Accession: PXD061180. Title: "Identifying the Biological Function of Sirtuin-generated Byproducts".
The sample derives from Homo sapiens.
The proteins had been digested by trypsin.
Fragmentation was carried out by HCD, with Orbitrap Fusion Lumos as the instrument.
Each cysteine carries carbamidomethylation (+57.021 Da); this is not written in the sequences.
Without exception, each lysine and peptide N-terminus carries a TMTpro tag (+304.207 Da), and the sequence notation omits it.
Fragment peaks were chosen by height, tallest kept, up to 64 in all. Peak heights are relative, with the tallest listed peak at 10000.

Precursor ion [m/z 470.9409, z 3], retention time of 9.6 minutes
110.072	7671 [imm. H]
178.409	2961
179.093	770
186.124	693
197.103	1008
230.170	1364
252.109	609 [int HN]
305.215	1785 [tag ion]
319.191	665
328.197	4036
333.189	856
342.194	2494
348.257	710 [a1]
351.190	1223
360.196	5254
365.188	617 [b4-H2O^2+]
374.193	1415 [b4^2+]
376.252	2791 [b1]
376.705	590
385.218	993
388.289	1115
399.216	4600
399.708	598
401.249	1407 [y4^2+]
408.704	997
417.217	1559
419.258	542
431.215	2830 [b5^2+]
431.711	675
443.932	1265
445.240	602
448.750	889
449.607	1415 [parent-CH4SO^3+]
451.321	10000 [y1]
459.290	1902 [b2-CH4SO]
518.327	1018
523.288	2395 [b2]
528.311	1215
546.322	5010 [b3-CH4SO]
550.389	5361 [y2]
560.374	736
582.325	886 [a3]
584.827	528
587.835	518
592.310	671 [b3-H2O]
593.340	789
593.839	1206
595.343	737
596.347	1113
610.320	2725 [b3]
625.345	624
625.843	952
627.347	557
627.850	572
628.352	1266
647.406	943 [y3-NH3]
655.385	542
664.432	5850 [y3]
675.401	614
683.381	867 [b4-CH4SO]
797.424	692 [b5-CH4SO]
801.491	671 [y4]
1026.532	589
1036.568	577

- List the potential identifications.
  AM(+15.99)SHNVK
Chance of being right: 0.99

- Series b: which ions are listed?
  b1, b2, b3, b4 and b5.

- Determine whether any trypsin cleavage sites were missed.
  The peptide contains none.

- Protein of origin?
  Ribonucleases P/MRP protein subunit POP1 (POP1, Q99575), residues 143 to 149.

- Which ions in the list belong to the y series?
  y1, y2, y3 and y4.